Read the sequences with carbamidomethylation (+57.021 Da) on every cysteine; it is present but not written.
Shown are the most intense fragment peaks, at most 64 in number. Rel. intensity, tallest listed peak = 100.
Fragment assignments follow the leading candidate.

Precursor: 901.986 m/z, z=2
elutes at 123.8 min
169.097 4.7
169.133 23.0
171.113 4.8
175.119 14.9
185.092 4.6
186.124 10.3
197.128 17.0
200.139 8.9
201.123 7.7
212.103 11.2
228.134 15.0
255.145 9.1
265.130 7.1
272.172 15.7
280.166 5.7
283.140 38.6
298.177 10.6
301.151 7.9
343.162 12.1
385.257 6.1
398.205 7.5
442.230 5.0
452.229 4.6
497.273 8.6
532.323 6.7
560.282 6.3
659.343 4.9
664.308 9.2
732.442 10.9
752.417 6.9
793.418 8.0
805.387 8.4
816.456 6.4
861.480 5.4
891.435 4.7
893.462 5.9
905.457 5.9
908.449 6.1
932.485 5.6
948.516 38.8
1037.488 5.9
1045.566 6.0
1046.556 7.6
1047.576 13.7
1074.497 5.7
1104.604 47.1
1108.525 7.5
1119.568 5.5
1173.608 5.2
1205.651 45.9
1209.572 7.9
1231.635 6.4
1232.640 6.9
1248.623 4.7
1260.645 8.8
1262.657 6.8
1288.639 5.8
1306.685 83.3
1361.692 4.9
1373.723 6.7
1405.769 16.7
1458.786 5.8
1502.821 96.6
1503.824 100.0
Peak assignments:
* 175.119 = y1 +R
* 272.172 = y2 +P
* 385.257 = y3 +L
* 532.323 = y4 +F
* 732.442 = y6 +TV
* 861.480 = y7 +E
* 948.516 = y8 +S
* 1047.576 = y9 +V
* 1104.604 = y10 +G
* 1205.651 = y11 +T
* 1306.685 = y12 +T
* 1405.769 = y13 +V
* 1502.821 = y14 +P
* 301.151 = b3 +N(+0.98)GK
* 398.205 = b4 +P
* 497.273 = b5 +V
* 255.145 = y2-17
* 283.140 = b3-18
* 893.462 = precursor-17(2+)
* 169.133 = int. PV-28
* 186.124 = int. GK
* 197.128 = int. PV
* 201.123 = int. VT
* 280.166 = int. PVT-18
* 298.177 = int. PVT
* 1503.824 = y14 M+1
Peptide matches:
* N(+0.98)GKPVTTGVSETVFLPR - 0.70
Measured neutral mass: 1801.957 Da

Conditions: The biological source of the sample is Homo sapiens. Recorded for this sample: strain: OSU-CLL; material: cells; treatment: alkyne-tagged analog 19; time: 2 h; extract: click-chemistry biotin azide streptavidin pull-down, tryptic digest. Proteins were proteolysed with trypsin. Data were collected with HCD fragmentation on Orbitrap Fusion Lumos.